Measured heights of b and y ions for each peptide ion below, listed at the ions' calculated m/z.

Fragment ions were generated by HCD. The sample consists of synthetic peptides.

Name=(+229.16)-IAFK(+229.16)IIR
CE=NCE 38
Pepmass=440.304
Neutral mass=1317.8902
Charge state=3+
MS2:
mz 175.119 intens 69 (y1) | mz 288.203 intens 4 (y2) | mz 343.254 intens 13 (b1) | mz 379.776 intens 2 (y4 2+) | mz 401.287 intens 4 (y3) | mz 414.291 intens 17 (b2) |
mz 453.310 intens 5 (y5 2+) | mz 459.812 intens 100 (b4 2+) | mz 488.829 intens 22 (y6 2+) | mz 516.354 intens 46 (b5 2+) | mz 561.360 intens 6 (b3) | mz 572.897 intens 20 (b6 2+) |
mz 905.613 intens 1 (y5) | mz 976.651 intens 3 (y6)
//

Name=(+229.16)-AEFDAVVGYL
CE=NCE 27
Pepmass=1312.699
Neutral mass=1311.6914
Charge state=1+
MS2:
mz 301.207 intens 5 (b1) | mz 430.250 intens 12 (b2) | mz 577.318 intens 10 (b3) | mz 692.345 intens 57 (b4) | mz 763.382 intens 46 (b5) | mz 862.451 intens 100 (b6) |
mz 961.519 intens 98 (b7) | mz 1018.541 intens 37 (b8) | mz 1181.604 intens 40 (b9)
//

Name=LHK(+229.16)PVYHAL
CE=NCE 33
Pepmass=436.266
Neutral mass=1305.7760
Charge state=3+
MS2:
mz 132.102 intens 7 (y1) | mz 203.139 intens 8 (y2) | mz 251.150 intens 100 (b2) | mz 304.708 intens 66 (b3 2+) | mz 340.198 intens 30 (y3) | mz 350.195 intens 11 (y6 2+) |
mz 402.768 intens 6 (b5 2+) | mz 484.300 intens 17 (b6 2+) | mz 503.261 intens 14 (y4) | mz 528.824 intens 20 (y7 2+) | mz 552.829 intens 4 (b7 2+) | mz 597.353 intens 4 (y8 2+) |
mz 602.330 intens 4 (y5) | mz 608.408 intens 6 (b3) | mz 699.382 intens 27 (y6)
//

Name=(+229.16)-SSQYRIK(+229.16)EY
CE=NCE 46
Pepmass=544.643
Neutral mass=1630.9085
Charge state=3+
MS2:
mz 182.081 intens 14 (y1) | mz 317.202 intens 29 (b1) | mz 404.234 intens 55 (b2) | mz 426.232 intens 21 (b5 2+) | mz 469.287 intens 5 (y5 2+) | mz 532.293 intens 100 (b3) |
mz 658.364 intens 8 (y8 2+) | mz 668.382 intens 48 (y3) | mz 695.356 intens 34 (b4) | mz 781.466 intens 29 (y4) | mz 964.541 intens 13 (b6)
//

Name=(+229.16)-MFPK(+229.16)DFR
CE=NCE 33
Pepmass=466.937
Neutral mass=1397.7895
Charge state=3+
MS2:
mz 175.119 intens 7 (y1) | mz 322.187 intens 82 (y2) | mz 361.211 intens 5 (b1) | mz 446.266 intens 1 (y5 2+) | mz 481.799 intens 5 (b4 2+) | mz 508.279 intens 4 (b2) |
mz 519.800 intens 2 (y6 2+) | mz 539.312 intens 100 (b5 2+) | mz 612.846 intens 3 (b6 2+)
//

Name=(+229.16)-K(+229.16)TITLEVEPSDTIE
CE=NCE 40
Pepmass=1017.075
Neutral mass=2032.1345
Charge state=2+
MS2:
mz 148.060 intens 13 (y1) | mz 261.145 intens 26 (y2) | mz 587.428 intens 70 (b1) | mz 622.405 intens 100 (b7 2+) | mz 661.304 intens 9 (y6) | mz 686.926 intens 91 (b8 2+) |
mz 688.476 intens 48 (b2) | mz 735.453 intens 4 (b9 2+) | mz 801.560 intens 39 (b3) | mz 836.482 intens 4 (b11 2+) | mz 902.608 intens 48 (b4) | mz 1015.692 intens 39 (b5) |
mz 1144.734 intens 100 (b6) | mz 1243.803 intens 35 (b7) | mz 1372.845 intens 30 (b8)
//

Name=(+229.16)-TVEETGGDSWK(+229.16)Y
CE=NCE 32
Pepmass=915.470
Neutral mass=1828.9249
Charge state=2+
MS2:
mz 331.218 intens 47 (b1) | mz 430.286 intens 34 (b2) | mz 539.339 intens 42 (y2) | mz 559.329 intens 48 (b3) | mz 688.371 intens 47 (b4) | mz 725.418 intens 22 (y3) |
mz 789.419 intens 23 (b5) | mz 812.450 intens 100 (y4) | mz 824.933 intens 70 (b11 2+) | mz 846.441 intens 13 (b6) | mz 903.462 intens 11 (b7) | mz 927.477 intens 10 (y5) |
mz 984.499 intens 14 (y6) | mz 1018.489 intens 87 (b8) | mz 1041.520 intens 38 (y7) | mz 1105.521 intens 22 (b9) | mz 1142.568 intens 38 (y8) | mz 1271.611 intens 25 (y9) |
mz 1291.600 intens 12 (b10) | mz 1400.653 intens 30 (y10) | mz 1499.722 intens 19 (y11)
//

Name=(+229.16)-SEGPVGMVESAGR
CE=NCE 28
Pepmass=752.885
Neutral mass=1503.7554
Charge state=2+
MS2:
mz 175.119 intens 28 (y1) | mz 232.140 intens 6 (y2) | mz 303.178 intens 5 (y3) | mz 317.202 intens 44 (b1) | mz 390.210 intens 89 (y4) | mz 446.245 intens 100 (b2) |
mz 503.266 intens 39 (b3) | mz 519.252 intens 12 (y5) | mz 600.319 intens 5 (b4) | mz 618.321 intens 9 (y6) | mz 699.387 intens 44 (b5) | mz 749.361 intens 8 (y7) |
mz 756.409 intens 30 (b6) | mz 806.383 intens 30 (y8) | mz 887.449 intens 46 (b7) | mz 986.518 intens 24 (b8) | mz 1002.504 intens 25 (y10) | mz 1059.525 intens 84 (y11) |
mz 1115.560 intens 56 (b9) | mz 1188.568 intens 28 (y12) | mz 1202.592 intens 9 (b10) | mz 1273.630 intens 10 (b11) | mz 1330.651 intens 19 (b12)
//

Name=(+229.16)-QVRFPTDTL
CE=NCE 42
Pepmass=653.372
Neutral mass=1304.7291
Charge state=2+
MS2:
mz 132.102 intens 9 (y1) | mz 233.150 intens 14 (y2) | mz 348.177 intens 2 (y3) | mz 358.229 intens 57 (b1) | mz 380.737 intens 6 (b4 2+) | mz 457.297 intens 30 (b2) |
mz 479.787 intens 8 (b6 2+) | mz 537.301 intens 100 (b7 2+) | mz 587.825 intens 5 (b8 2+) | mz 613.398 intens 6 (b3) | mz 693.345 intens 4 (y6) | mz 849.446 intens 2 (y7) |
mz 948.515 intens 4 (y8) | mz 1073.594 intens 3 (b7)
//

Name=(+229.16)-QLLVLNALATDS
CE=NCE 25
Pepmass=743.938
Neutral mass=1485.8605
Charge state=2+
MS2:
mz 221.077 intens 22 (y2) | mz 322.124 intens 48 (y3) | mz 393.162 intens 35 (y4) | mz 506.246 intens 9 (y5) | mz 584.397 intens 43 (b3) | mz 683.465 intens 100 (b4) |
mz 796.549 intens 57 (b5) | mz 910.592 intens 35 (b6) | mz 981.629 intens 100 (b7) | mz 1094.714 intens 74 (b8) | mz 1165.751 intens 43 (b9)
//

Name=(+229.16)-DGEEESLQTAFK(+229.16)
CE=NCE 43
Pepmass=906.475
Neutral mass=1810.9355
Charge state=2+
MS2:
mz 345.197 intens 89 (b1) | mz 376.276 intens 100 (y1) | mz 402.219 intens 32 (b2) | mz 523.344 intens 75 (y2) | mz 531.261 intens 87 (b3) | mz 594.381 intens 47 (y3) |
mz 660.304 intens 77 (b4) | mz 695.429 intens 38 (y4) | mz 789.346 intens 85 (b5) | mz 823.488 intens 19 (y5) | mz 876.378 intens 98 (b6) | mz 936.572 intens 11 (y6) |
mz 989.462 intens 34 (b7) | mz 1023.604 intens 9 (y7) | mz 1117.521 intens 36 (b8) | mz 1152.646 intens 3 (y8) | mz 1218.569 intens 10 (b9) | mz 1289.606 intens 4 (b10) |
mz 1436.674 intens 3 (b11)
//

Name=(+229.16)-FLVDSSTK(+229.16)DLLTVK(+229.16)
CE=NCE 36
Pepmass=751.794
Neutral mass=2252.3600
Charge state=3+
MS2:
mz 376.276 intens 96 (y1) | mz 377.239 intens 36 (b1) | mz 475.344 intens 21 (y2) | mz 490.323 intens 39 (b2) | mz 576.392 intens 46 (y3) | mz 589.391 intens 25 (b3) |
mz 637.926 intens 7 (y7 2+) | mz 668.897 intens 14 (b8 2+) | mz 688.450 intens 11 (y8 2+) | mz 689.476 intens 25 (y4) | mz 704.418 intens 79 (b4) | mz 726.411 intens 100 (b9 2+) |
mz 731.966 intens 4 (y9 2+) | mz 775.482 intens 89 (y10 2+) | mz 782.953 intens 39 (b10 2+) | mz 791.450 intens 7 (b5) | mz 802.560 intens 46 (y5) | mz 832.995 intens 36 (y11 2+) |
mz 839.495 intens 29 (b11 2+) | mz 878.482 intens 7 (b6) | mz 882.530 intens 39 (y12 2+) | mz 890.019 intens 25 (b12 2+) | mz 917.587 intens 21 (y6) | mz 939.072 intens 50 (y13 2+) |
mz 939.553 intens 96 (b13 2+) | mz 1451.815 intens 4 (b9)
//

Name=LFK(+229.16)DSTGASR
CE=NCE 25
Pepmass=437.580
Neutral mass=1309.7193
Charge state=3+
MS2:
mz 175.119 intens 5 (y1) | mz 246.132 intens 1 (y5 2+) | mz 261.160 intens 11 (b2) | mz 262.151 intens 2 (y2) | mz 309.712 intens 10 (b3 2+) | mz 333.188 intens 3 (y3) |
mz 367.226 intens 11 (b4 2+) | mz 390.210 intens 28 (y4) | mz 410.742 intens 7 (b5 2+) | mz 491.257 intens 36 (y5) | mz 525.295 intens 6 (b8 2+) | mz 525.791 intens 100 (y8 2+) |
mz 578.289 intens 19 (y6) | mz 599.325 intens 47 (y9 2+) | mz 618.418 intens 2 (b3) | mz 693.316 intens 20 (y7) | mz 733.445 intens 3 (b4)
//

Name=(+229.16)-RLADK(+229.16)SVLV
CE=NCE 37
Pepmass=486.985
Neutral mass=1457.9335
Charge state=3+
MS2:
mz 118.086 intens 27 (y1) | mz 193.639 intens 9 (b1 2+) | mz 231.170 intens 55 (y2) | mz 343.213 intens 100 (b4 2+) | mz 521.842 intens 18 (b5 2+) | mz 537.342 intens 18 (y8 2+) |
mz 565.358 intens 55 (b6 2+) | mz 614.893 intens 73 (b7 2+) | mz 671.435 intens 18 (b8 2+) | mz 685.419 intens 27 (b4) | mz 774.529 intens 18 (y5)
//